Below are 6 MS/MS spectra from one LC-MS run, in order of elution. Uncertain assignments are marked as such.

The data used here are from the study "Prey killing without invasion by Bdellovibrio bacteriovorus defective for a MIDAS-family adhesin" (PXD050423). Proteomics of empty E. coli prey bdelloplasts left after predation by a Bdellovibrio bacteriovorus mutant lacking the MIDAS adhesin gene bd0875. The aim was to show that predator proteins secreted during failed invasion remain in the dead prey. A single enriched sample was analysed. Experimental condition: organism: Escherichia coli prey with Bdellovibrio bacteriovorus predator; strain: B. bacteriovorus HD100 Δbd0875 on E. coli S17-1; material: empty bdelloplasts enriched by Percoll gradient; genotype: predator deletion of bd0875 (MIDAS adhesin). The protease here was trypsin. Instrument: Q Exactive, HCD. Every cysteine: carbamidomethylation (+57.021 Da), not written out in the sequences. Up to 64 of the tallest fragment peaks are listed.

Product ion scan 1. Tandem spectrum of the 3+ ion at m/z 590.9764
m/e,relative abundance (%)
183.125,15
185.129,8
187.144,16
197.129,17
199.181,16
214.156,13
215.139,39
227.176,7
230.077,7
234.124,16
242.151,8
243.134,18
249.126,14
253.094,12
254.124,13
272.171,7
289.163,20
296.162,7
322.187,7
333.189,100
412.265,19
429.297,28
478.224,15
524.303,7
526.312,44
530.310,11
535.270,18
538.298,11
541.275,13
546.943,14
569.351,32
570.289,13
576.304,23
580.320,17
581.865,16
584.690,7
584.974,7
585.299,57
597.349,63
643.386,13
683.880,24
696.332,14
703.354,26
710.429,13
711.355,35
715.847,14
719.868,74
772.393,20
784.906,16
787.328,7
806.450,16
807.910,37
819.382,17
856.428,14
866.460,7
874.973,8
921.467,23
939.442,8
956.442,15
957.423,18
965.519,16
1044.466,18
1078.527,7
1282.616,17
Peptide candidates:
1. RAIANAITLEFTDGTR + a sodium ion in place of a proton (+21.982 Da) (site open) (90%)
Annotated peaks: 333.189 y3; 696.332 y6; 715.847 y13 2+; 772.393 y14 2+; 807.910 y15 2+; 412.265 b4; 526.312 b5; 597.349 b6; 710.429 b7; 538.298 b10 2+; 719.868 b13 2+; 1044.466 y9-NH3; 580.320 b6-NH3; 711.355 b13-NH3 2+; 569.351 a6; 584.974 prec-H2O 3+; 585.299 prec-NH3 3+; 185.129 internal AI; 187.144 internal IT-CO; 197.129 internal IT-H2O; 215.139 internal IT; 249.126 internal FT

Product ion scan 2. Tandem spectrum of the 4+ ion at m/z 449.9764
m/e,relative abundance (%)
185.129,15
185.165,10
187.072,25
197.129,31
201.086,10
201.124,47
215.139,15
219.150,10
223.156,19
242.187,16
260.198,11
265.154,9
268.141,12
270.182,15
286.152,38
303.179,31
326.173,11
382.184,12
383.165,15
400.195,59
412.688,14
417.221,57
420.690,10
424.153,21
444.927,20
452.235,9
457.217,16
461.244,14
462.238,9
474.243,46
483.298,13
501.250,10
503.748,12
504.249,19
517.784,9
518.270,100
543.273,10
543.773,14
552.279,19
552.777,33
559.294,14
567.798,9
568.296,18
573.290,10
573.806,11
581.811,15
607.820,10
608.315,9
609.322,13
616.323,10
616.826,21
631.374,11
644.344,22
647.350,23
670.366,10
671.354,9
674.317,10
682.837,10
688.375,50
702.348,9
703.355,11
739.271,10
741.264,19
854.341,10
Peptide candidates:
1. ADISSDQIAAIGITNQR and an aluminium ion in place of three protons (+23.958 Da), position not fixed by the fragments (40%)
2. anything else (60%)
Annotated peaks: 303.179 y2; 417.221 y3; 518.270 y4; 688.375 y6; 187.072 b2; 741.264 b7; 854.341 b8; 286.152 y2-NH3; 400.195 y3-NH3; 670.366 y6-H2O; 671.354 y6-NH3

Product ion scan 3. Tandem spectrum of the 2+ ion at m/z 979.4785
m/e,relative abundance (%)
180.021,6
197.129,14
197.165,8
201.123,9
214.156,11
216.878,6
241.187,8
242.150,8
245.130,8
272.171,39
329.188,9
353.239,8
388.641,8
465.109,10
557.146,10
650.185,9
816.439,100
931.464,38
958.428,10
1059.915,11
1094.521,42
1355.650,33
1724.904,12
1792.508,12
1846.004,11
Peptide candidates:
1. KLMTEFNYN[Deamidated]SVMQVPR (90%)
Cleavages seen: 5 of 15; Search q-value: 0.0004; Order not shown by the fragments: K1-E5, F6-N7, S10-V14, P15-R16
Annotated peaks: 272.171 y2; 816.439 y7; 931.464 y8; 1094.521 y9; 1355.650 y11; 197.129 internal VP; 245.130 internal LM

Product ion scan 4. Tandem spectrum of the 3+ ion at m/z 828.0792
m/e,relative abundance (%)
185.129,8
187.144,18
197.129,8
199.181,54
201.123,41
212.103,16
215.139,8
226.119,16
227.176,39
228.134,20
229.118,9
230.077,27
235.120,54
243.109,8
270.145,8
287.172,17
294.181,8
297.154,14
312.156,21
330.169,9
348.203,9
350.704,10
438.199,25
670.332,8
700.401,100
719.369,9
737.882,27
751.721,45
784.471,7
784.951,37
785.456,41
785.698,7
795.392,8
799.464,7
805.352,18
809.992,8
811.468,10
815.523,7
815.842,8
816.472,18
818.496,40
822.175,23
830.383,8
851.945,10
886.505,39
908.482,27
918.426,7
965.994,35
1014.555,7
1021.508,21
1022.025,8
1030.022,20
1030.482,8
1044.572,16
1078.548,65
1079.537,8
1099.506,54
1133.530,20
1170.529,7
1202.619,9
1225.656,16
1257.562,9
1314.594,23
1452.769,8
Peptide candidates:
1. DNPPQDLIDLNPNQSVPTLVDR + a sodium ion in place of a proton (+21.982 Da) (site open) (90%)
Annotated peaks: 700.401 y6; 350.704 y6 2+; 799.464 y7; 886.505 y8; 1014.555 y9; 1225.656 y11; 1452.769 y13; 795.392 y14 2+; 851.945 y15 2+; 908.482 y16 2+; 965.994 y17 2+; 1030.022 y18 2+; 1078.548 y19 2+; 719.369 y19 3+; 751.721 y20 3+; 230.077 b2; 1257.562 b11; 1021.508 y18-NH3 2+; 438.199 internal PPQD

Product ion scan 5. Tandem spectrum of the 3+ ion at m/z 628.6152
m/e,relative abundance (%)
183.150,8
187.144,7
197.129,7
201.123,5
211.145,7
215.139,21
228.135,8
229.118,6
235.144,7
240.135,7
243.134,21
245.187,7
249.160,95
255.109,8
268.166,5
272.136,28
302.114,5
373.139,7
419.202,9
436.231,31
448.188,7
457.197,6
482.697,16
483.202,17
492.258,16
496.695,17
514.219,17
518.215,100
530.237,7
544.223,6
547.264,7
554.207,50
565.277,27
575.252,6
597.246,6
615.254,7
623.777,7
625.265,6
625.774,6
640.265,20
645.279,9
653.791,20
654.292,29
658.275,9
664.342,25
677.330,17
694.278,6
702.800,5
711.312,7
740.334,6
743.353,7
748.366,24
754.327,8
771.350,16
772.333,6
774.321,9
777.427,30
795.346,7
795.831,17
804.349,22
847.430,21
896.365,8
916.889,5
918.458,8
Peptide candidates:
1. YIWDYVNDLVEFNR and a calcium ion in place of two protons (+37.947 Da), position not fixed by the fragments (90%)
Annotated peaks: 436.231 y3; 565.277 y4; 664.342 y5; 777.427 y6; 653.791 y10 2+; 711.312 y11 2+; 804.349 y12 2+; 272.136 y2-NH3; 419.202 y3-NH3; 547.264 y4-H2O; 457.197 y7-NH3 2+; 514.219 y8-NH3 2+; 645.279 y10-NH3 2+; 702.800 y11-NH3 2+; 795.346 y12-H2O 2+; 795.831 y12-NH3 2+; 249.160 a2; 654.292 y10 2+ 13C

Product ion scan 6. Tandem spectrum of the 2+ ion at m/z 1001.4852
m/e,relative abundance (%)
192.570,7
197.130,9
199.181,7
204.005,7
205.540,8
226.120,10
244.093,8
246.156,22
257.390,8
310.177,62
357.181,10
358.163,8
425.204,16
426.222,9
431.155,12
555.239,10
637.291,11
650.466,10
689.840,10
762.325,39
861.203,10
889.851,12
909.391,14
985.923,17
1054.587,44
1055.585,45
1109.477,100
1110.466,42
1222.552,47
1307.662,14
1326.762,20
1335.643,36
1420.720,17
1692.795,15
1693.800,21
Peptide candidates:
1. [Delta:H(2)C(2)]-RGFEMDFAELLLEDYK (25%)
2. anything else (75%)
Annotated peaks: 310.177 y2; 425.204 y3; 762.325 b6; 909.391 b7; 1109.477 b9; 555.239 b9 2+; 1222.552 b10; 1335.643 b11; 1692.795 b14; 358.163 internal LED; 1693.800 b14 13C